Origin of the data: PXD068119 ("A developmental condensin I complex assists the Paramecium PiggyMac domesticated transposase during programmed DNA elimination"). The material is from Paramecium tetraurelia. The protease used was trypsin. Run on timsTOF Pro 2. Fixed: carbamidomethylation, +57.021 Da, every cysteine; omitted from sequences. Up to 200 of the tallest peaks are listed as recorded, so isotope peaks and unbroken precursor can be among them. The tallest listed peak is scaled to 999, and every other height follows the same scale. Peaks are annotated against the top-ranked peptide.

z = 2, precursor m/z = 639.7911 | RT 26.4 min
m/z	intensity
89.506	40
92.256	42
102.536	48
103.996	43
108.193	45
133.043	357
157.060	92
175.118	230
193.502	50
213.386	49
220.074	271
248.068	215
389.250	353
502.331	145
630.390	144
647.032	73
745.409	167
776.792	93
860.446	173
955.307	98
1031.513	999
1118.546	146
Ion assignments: 175.12 y1, 389.25 y3, 502.33 y4, 630.39 y5, 745.41 y6, 860.45 y7, 1031.51 y9, 1118.55 y10, 248.07 b2, 133.04 a1, 220.07 a2
Shortlist:
1) CSGNDDQITLR 99%
Modified residues: only the fixed ones
Explained intensity: 83%
Cleavages seen: 8 of 10
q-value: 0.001
Observed mass: 1277.568 Da
Residues the ladder does not order: G3-N4, T9-L10